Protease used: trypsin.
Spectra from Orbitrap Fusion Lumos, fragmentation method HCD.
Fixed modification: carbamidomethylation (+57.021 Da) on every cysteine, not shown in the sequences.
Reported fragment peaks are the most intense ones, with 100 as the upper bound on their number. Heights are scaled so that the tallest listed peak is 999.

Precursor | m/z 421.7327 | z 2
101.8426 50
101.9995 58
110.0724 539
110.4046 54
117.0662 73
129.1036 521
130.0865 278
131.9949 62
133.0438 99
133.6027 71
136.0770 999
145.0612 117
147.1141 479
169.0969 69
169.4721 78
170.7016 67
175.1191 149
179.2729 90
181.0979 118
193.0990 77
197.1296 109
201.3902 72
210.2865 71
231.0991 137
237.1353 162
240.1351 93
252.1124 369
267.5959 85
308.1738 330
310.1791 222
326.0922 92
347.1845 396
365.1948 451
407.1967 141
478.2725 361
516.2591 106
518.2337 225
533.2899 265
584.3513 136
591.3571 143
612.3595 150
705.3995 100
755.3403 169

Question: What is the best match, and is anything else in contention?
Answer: HNIPAYK
Reliability: 0.99

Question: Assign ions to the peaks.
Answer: 110.07 -> H immonium; 129.10 -> y1-H2O; 130.09 -> y1-NH3; 136.08 -> Y immonium; 147.11 -> y1; 252.11 -> b2; 310.18 -> y2; 347.18 -> b3-H2O; 365.19 -> b3; 478.27 -> y4; 516.26 -> b5-NH3; 533.29 -> b5; 591.36 -> y5; 705.40 -> y6

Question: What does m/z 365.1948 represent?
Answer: The ion at m/z 365.1948 is b3, corresponding to the first 3 residues (HNI), charge 1+.

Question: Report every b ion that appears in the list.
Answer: b2, b3 and b5.